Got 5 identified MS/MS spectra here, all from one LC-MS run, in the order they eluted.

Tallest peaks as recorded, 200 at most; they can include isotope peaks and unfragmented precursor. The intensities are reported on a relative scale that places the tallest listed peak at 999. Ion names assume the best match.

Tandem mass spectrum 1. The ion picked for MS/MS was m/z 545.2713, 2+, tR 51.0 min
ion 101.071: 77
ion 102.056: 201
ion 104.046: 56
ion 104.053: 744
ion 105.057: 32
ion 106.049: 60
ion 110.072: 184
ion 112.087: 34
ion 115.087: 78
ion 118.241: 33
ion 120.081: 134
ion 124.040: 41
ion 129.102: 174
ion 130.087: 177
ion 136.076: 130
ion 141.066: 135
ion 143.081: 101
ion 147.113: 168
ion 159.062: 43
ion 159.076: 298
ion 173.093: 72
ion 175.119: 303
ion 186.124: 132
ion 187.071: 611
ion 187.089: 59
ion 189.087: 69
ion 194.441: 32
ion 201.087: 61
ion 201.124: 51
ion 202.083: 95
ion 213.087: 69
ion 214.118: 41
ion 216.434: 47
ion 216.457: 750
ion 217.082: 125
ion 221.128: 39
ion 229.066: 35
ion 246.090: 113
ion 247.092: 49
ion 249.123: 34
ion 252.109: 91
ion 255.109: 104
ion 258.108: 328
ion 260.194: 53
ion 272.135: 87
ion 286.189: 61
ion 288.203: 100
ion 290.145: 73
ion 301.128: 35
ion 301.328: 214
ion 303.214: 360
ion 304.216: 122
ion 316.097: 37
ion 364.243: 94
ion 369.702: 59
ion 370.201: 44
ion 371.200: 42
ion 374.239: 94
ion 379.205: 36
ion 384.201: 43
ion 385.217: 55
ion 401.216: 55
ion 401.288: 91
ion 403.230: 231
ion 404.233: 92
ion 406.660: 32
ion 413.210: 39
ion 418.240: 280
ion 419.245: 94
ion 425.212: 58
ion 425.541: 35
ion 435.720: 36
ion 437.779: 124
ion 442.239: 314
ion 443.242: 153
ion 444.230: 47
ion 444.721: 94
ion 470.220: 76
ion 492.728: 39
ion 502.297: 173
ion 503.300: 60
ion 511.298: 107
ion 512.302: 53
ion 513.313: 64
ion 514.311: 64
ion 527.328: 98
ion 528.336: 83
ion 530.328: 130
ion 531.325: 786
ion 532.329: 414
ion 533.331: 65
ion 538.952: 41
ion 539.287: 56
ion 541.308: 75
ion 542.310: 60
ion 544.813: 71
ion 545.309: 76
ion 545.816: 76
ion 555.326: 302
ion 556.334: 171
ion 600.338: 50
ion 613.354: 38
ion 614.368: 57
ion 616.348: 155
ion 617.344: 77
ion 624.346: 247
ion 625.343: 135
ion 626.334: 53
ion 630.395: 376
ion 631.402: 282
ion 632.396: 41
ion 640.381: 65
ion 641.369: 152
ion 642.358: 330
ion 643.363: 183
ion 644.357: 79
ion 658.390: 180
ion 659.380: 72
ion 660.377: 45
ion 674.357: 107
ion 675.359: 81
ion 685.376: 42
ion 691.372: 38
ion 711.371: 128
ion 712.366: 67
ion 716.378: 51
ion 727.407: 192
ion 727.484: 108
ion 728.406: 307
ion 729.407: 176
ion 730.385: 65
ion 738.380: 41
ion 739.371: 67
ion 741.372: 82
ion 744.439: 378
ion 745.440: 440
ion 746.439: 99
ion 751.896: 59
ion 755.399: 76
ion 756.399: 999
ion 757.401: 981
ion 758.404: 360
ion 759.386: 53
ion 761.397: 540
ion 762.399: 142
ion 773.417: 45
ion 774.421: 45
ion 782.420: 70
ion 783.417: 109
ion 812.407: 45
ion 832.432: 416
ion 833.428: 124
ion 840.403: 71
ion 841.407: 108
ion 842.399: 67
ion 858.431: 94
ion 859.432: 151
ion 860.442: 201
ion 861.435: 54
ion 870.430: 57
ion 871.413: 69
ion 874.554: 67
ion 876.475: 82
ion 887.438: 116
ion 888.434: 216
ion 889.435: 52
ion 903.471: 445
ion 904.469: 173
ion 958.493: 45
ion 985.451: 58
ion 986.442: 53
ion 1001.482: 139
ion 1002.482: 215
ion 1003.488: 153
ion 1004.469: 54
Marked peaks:
mz,ion
175.119,y1
288.203,y2
401.288,y3
530.328,y4
658.390,y5
761.397,y6
832.432,y7
903.471,y8
187.071,b2
258.108,b3
640.381,y5-H2O
159.076,a2
246.090,int AAC
101.071,imm Q
102.056,imm E
112.087,imm R-NH3
762.399,y6 M+1
904.469,y8 M+1
Best match: GEAACQELLR (almost certain, 99%)

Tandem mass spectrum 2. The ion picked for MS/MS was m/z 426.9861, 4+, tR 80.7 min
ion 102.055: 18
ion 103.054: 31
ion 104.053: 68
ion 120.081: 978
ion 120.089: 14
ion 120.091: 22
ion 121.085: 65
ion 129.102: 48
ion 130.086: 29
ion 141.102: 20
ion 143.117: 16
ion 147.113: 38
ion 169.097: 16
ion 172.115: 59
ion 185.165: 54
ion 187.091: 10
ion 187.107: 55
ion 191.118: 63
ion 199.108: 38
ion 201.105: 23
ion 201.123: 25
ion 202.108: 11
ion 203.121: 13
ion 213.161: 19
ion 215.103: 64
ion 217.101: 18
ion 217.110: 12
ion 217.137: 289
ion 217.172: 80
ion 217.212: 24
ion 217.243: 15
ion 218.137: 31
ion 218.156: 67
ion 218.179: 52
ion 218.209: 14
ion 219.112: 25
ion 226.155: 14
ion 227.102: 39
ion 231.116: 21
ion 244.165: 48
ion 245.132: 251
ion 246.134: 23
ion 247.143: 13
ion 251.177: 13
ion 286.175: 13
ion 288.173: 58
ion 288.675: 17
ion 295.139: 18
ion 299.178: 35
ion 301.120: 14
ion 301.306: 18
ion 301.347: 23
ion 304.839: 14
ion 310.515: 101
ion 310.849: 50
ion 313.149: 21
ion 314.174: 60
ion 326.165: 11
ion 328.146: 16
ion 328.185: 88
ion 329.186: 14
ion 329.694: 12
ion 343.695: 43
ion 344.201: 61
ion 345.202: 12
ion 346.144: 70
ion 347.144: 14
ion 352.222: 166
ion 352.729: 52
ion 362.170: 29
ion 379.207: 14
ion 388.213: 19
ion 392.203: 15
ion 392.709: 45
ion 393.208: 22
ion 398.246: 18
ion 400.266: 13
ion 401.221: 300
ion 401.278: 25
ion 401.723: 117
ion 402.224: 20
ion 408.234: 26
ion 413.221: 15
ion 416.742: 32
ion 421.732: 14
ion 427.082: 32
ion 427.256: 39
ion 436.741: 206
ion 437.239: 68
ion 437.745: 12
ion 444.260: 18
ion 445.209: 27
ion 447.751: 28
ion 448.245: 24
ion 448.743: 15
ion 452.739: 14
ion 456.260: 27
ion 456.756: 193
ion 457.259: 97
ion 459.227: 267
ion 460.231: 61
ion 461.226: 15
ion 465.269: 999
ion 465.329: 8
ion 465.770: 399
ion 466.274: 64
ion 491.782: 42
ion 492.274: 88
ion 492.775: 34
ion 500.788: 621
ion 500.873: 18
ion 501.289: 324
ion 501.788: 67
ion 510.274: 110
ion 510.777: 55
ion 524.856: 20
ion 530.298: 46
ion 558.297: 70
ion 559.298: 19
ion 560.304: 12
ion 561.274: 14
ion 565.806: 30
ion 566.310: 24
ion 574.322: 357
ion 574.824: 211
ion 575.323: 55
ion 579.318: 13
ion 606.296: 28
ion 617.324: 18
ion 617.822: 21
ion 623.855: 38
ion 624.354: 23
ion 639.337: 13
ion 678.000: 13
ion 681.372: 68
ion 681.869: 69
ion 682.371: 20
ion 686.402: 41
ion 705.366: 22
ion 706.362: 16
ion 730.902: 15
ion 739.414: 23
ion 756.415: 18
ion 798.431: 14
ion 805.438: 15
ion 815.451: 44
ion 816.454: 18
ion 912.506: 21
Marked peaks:
mz,ion
147.113,y1
244.165,y2
400.266,y3
352.222,y5(2+)
416.742,y6(2+)
465.269,y7(2+)
310.515,y7(3+)
500.788,y8(2+)
574.322,y9(2+)
623.855,y10(2+)
681.372,y11(2+)
730.902,y12(2+)
245.132,b2
344.201,b3
459.227,b4
558.297,b5
705.366,b6
129.102,y1-H2O
130.086,y1-NH3
226.155,y2-H2O
686.402,y5-NH3
815.451,y6-NH3
408.234,y6-NH3(2+)
912.506,y7-NH3
456.260,y7-H2O(2+)
456.756,y7-NH3(2+)
491.782,y8-H2O(2+)
492.274,y8-NH3(2+)
565.806,y9-NH3(2+)
217.137,a2
530.298,a5
141.102,int AP-CO
169.097,int AP
185.165,int LV-CO
187.107,int VD-CO
191.118,int FA-CO
199.108,int PE-CO
213.161,int LV
215.103,int VD
219.112,int FA
227.102,int PE
247.143,int VF
328.185,int LVD
362.170,int DVF
427.256,int LVDV
445.209,int FAPE
102.055,imm E
104.053,imm M
120.081,imm F
121.085,imm F M+1
246.134,b2 M+1
310.849,y7(3+) M+1
329.186,int LVD M+1
345.202,b3 M+1
457.259,y7-NH3(2+) M+1
460.231,b4 M+1
465.770,y7(2+) M+1
466.274,y7(2+) M+2
492.775,y8-NH3(2+) M+1
501.289,y8(2+) M+1
501.788,y8(2+) M+2
559.298,b5 M+1
560.304,b5 M+2
566.310,y9-NH3(2+) M+1
574.824,y9(2+) M+1
575.323,y9(2+) M+2
624.354,y10(2+) M+1
681.869,y11(2+) M+1
682.371,y11(2+) M+2
706.362,b6 M+1
816.454,y6-NH3 M+1
Best match: MLVDVFAPEFRRPK (almost certain, 99%)

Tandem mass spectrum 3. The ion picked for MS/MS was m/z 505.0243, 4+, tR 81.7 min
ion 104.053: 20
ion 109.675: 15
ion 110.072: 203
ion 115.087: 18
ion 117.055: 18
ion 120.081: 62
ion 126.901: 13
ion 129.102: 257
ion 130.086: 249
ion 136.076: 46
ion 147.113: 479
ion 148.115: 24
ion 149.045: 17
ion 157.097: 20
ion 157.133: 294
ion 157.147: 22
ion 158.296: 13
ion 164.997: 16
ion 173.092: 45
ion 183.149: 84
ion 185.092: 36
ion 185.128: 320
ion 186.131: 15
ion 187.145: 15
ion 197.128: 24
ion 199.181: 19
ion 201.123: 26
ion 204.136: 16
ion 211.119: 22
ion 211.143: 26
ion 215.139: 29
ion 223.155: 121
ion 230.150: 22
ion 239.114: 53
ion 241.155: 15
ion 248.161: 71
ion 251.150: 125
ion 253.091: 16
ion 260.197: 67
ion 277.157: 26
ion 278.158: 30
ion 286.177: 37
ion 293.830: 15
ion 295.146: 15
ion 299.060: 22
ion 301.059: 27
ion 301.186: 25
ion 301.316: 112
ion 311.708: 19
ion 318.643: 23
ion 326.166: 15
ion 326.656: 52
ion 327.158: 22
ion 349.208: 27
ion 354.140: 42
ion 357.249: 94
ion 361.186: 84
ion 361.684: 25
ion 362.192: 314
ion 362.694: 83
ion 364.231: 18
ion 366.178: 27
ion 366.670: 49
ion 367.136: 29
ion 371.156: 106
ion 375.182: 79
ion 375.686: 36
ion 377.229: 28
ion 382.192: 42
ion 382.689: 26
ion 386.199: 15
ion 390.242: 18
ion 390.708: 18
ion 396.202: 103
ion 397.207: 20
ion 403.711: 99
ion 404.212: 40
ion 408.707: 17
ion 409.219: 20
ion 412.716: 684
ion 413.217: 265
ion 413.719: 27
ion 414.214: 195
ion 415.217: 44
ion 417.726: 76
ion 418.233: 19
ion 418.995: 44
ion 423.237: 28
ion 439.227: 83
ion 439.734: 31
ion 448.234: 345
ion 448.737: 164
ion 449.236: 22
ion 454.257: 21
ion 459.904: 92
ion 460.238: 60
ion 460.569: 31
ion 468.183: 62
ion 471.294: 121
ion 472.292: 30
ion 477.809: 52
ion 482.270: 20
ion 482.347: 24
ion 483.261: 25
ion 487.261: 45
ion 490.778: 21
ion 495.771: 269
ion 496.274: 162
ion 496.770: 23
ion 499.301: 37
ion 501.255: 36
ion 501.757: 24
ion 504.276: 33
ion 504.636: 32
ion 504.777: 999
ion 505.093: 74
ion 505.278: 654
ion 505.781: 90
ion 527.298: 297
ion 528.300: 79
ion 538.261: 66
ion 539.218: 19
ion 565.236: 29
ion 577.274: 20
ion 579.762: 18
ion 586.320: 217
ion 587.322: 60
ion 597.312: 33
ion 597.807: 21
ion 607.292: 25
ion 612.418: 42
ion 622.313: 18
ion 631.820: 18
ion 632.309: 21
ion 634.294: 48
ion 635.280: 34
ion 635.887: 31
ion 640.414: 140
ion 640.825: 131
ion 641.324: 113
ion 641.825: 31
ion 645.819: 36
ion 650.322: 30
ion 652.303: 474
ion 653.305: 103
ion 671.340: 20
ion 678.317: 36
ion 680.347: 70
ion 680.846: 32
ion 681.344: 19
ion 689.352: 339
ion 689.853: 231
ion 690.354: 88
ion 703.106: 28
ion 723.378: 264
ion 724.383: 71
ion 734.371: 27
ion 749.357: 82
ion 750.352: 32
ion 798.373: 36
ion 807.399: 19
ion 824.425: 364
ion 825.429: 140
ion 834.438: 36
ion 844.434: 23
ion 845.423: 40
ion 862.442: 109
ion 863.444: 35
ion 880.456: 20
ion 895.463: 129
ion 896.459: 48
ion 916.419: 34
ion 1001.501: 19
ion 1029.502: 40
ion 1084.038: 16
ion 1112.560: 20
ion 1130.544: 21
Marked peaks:
mz,ion
147.113,y1
248.161,y2
349.208,y3
597.312,y11(2+)
640.825,y12(2+)
689.352,y13(2+)
459.904,y13(3+)
251.150,b2
414.214,b3
527.298,b4
129.102,y1-H2O
130.086,y1-NH3
230.150,y2-H2O
631.820,y12-H2O(2+)
632.309,y12-NH3(2+)
680.347,y13-H2O(2+)
396.202,b3-H2O
223.155,a2
499.301,a4
104.053,imm M
110.072,imm H
136.076,imm Y
148.115,y1 M+1
397.207,b3-H2O M+1
415.217,b3 M+1
460.238,y13(3+) M+1
460.569,y13(3+) M+2
528.300,b4 M+1
641.324,y12(2+) M+1
641.825,y12(2+) M+2
680.846,y13-H2O(2+) M+1
681.344,y13-H2O(2+) M+2
689.853,y13(2+) M+1
690.354,y13(2+) M+2
Best match: HIYLLPSGRINMCGLTTK (almost certain, 99%)

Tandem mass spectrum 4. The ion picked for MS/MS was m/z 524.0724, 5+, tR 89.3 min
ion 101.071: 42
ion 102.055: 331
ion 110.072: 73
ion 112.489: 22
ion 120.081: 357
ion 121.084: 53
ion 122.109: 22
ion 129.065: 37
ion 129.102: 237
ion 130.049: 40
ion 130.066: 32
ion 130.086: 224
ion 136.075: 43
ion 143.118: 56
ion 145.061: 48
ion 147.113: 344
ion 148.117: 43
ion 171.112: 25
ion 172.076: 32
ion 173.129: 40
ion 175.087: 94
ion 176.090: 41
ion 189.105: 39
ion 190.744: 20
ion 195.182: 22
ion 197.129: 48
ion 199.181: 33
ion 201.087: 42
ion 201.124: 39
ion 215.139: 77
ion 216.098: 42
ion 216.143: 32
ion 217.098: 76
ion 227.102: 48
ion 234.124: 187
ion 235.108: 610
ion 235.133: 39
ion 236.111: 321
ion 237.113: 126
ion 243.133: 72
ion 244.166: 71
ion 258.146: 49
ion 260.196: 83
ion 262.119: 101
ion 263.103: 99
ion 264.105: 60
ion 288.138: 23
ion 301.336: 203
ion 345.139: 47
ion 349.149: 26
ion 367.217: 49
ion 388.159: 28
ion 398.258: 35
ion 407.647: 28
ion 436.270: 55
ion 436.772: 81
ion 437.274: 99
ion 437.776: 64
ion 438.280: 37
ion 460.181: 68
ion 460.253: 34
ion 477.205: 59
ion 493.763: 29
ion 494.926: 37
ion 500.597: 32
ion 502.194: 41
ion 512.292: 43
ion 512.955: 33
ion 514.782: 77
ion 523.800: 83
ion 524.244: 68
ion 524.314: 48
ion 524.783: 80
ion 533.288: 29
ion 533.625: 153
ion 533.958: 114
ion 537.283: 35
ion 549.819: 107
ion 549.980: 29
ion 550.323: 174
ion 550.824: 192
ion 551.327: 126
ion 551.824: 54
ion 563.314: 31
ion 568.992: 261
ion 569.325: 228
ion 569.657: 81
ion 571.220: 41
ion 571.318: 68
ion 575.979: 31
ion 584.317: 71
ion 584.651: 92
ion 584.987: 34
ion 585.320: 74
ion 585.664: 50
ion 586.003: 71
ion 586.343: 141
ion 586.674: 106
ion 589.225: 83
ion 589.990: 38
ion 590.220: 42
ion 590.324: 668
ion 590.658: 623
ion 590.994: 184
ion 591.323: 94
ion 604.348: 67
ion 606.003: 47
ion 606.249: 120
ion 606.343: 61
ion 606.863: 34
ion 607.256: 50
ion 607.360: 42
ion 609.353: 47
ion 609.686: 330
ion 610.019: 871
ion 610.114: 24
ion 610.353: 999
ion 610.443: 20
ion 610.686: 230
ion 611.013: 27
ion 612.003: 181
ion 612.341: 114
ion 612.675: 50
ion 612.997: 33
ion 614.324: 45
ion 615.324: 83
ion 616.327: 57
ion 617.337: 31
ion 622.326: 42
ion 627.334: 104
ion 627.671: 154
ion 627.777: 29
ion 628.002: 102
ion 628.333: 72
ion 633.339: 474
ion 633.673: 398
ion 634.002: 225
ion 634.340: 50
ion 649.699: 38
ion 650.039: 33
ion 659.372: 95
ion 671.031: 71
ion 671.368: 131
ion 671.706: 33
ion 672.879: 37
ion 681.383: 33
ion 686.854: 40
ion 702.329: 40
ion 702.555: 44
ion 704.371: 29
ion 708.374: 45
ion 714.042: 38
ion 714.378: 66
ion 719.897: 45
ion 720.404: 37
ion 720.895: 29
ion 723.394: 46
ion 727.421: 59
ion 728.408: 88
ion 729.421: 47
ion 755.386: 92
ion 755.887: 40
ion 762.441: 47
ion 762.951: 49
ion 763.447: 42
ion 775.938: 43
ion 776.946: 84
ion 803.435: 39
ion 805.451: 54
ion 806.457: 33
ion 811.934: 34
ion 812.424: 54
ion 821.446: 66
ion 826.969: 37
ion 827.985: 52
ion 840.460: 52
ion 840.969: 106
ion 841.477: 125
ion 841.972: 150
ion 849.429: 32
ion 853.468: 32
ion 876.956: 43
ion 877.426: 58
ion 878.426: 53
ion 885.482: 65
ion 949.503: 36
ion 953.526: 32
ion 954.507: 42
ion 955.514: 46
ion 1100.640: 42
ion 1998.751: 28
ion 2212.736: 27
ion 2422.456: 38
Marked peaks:
mz,ion
147.113,y1
260.196,y2
885.482,y7
493.763,y8(2+)
537.283,y9(2+)
500.597,y13(3+)
533.625,y14(3+)
571.318,y15(3+)
590.324,y16(3+)
949.503,y17(2+)
633.339,y17(3+)
671.031,y18(3+)
714.042,y19(3+)
262.119,b2
349.149,b3
477.205,b5
606.249,b6
708.374,b14(2+)
129.102,y1-H2O
130.086,y1-NH3
388.159,b4-H2O
460.181,b5-NH3
589.225,b6-NH3
234.124,a2
216.098,int SGA
345.139,int SGAE
101.071,imm Q
102.055,imm E
110.072,imm H
120.081,imm F
121.084,imm F M+1
148.117,y1 M+1
533.958,y14(3+) M+1
590.658,y16(3+) M+1
590.994,y16(3+) M+2
591.323,y16(3+) M+3
607.256,b6 M+1
633.673,y17(3+) M+1
634.002,y17(3+) M+2
634.340,y17(3+) M+3
671.368,y18(3+) M+1
671.706,y18(3+) M+2
714.378,y19(3+) M+1
Best match: NFSGAELEGLVRAAQSTAM[Oxidation]NRHIK (highly likely, 90%)

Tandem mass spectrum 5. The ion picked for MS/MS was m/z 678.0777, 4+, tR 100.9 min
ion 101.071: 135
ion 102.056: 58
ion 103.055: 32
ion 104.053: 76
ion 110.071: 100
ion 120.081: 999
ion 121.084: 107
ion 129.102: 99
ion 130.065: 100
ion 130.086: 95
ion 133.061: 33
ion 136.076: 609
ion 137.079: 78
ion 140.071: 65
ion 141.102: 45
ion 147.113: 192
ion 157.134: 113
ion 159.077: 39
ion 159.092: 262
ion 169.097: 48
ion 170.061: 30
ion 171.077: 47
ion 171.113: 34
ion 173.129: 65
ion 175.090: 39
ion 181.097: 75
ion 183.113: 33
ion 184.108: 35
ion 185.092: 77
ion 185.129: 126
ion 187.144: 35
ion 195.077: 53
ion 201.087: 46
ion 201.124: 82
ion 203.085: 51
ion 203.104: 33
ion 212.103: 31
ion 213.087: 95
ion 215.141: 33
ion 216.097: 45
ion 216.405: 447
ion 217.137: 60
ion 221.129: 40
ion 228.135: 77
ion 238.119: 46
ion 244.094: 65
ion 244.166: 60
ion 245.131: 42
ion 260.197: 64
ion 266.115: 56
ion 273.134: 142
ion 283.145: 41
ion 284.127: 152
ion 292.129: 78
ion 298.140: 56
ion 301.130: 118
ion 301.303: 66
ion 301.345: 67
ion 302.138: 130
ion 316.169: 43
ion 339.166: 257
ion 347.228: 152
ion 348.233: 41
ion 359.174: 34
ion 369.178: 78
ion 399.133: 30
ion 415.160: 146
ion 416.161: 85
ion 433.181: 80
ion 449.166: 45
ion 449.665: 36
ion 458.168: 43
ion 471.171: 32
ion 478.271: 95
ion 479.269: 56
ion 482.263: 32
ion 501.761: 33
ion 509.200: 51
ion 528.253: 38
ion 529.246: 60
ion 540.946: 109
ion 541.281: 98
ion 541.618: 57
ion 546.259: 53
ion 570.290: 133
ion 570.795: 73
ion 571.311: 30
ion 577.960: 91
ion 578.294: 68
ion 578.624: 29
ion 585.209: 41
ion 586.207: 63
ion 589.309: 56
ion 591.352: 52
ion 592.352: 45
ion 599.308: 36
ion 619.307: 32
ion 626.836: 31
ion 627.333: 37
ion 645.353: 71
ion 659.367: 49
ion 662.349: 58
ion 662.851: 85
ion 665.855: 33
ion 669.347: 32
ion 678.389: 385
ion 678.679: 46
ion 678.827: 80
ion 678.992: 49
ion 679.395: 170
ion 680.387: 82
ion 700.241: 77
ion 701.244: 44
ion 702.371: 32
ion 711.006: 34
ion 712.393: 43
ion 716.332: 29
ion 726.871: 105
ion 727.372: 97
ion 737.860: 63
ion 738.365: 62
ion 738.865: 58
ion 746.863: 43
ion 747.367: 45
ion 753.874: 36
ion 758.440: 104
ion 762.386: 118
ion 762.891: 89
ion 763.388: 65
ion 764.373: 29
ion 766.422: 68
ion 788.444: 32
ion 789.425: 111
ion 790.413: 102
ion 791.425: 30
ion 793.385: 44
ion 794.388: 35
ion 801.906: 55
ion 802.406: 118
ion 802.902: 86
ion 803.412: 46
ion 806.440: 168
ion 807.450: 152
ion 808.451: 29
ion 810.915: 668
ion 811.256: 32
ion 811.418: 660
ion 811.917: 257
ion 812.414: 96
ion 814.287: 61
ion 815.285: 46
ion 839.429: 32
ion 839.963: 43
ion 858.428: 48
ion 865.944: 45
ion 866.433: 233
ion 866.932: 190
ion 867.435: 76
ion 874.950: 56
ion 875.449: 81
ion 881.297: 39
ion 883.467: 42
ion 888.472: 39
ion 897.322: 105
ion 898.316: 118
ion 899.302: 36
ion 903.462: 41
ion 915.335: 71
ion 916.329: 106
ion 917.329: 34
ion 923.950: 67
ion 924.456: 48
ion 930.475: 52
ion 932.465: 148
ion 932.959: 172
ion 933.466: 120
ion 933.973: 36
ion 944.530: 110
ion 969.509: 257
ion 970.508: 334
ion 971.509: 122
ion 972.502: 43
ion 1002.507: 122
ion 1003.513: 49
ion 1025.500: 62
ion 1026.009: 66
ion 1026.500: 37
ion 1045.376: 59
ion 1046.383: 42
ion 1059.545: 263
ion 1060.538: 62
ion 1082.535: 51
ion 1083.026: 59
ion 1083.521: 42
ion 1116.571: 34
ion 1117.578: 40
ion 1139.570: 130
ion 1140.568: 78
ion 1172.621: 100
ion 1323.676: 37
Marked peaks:
mz,ion
147.113,y1
589.309,y5
888.472,y7
1002.507,y8
501.761,y8(2+)
1139.570,y9
570.290,y9(2+)
626.836,y10(2+)
1323.676,y11
662.349,y11(2+)
726.871,y12(2+)
762.386,y13(2+)
810.915,y14(2+)
540.946,y14(3+)
874.950,y15(2+)
932.465,y16(2+)
1025.500,y17(2+)
1082.535,y18(2+)
302.138,b3
433.181,b4
546.259,b5
129.102,y1-H2O
130.086,y1-NH3
753.874,y13-NH3(2+)
801.906,y14-H2O(2+)
802.406,y14-NH3(2+)
865.944,y15-H2O(2+)
866.433,y15-NH3(2+)
923.950,y16-NH3(2+)
213.087,b2-H2O
284.127,b3-H2O
415.160,b4-H2O
528.253,b5-H2O
102.056,a1
203.104,a2
298.140,int PAE
316.169,int AMI
359.174,int MIN
369.178,int PAEA
482.263,int PAEAI
101.071,imm Q
104.053,imm M
110.071,imm H
159.092,imm W
416.161,b4-H2O M+1
541.281,y14(3+) M+1
541.618,y14(3+) M+2
570.795,y9(2+) M+1
627.333,y10(2+) M+1
662.851,y11(2+) M+1
727.372,y12(2+) M+1
762.891,y13(2+) M+1
763.388,y13(2+) M+2
802.902,y14-NH3(2+) M+1
811.418,y14(2+) M+1
811.917,y14(2+) M+2
812.414,y14(2+) M+3
866.932,y15-NH3(2+) M+1
867.435,y15-NH3(2+) M+2
875.449,y15(2+) M+1
924.456,y16-NH3(2+) M+1
932.959,y16(2+) M+1
933.466,y16(2+) M+2
933.973,y16(2+) M+3
1003.513,y8 M+1
1026.009,y17(2+) M+1
1140.568,y9 M+1
Best match: ETAMINWDQPAEAIHNWIRGNDK (almost certain, 99%)
Probably mixed in: NPDEEDNTFYQSLMSLK (3+), giving b2 212.103, y2 260.197, y3 347.228, y4 478.271, y5 591.352, y6 678.389, b6 700.241, y7 806.440, b7 814.287, b8 915.335, y8 969.509, y9 1116.571

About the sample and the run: The analysed material came from Mus musculus. Recorded for this sample: strain: C57BL/10J; extract: SDS lysate, MED FASP LysC and trypsin digest. Proteolytic enzyme: trypsin. Recorded with HCD fragmentation (instrument: Q Exactive HF).